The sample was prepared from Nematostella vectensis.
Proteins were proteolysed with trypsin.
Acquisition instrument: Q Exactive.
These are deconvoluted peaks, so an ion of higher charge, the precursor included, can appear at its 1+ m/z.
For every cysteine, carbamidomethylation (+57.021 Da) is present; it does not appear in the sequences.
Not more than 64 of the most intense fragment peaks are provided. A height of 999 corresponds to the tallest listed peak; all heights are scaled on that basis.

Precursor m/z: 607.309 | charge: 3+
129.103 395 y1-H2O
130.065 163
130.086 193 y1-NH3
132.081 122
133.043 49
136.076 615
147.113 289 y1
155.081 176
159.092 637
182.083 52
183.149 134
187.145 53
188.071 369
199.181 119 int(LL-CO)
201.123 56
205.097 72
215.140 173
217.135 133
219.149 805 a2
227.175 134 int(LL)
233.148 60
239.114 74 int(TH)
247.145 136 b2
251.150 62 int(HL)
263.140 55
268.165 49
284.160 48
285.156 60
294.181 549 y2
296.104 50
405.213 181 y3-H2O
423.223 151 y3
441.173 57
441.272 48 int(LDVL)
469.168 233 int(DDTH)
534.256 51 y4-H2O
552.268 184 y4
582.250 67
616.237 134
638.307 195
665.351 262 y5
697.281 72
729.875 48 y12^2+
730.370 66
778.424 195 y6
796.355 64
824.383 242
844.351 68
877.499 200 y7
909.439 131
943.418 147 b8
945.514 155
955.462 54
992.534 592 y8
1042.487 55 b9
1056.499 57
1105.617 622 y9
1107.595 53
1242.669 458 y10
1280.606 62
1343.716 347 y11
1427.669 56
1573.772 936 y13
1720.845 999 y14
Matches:
1) VFDDTHLDVLLEEFK (almost certain, 99%)
Mods: none | Elemental formula: C84H126N18O27 | Monoisotopic mass: 1818.9040 Da | Intensity explained: 65% | Cleavages seen: 14 of 14 | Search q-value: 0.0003 | Source protein: Uncharacterized protein (NEMVEDRAFT_v1g178345, A7RIF4) | Protein's organism: Nematostella vectensis | Observed mass: 1818.905 Da | Residues the ladder does not order: none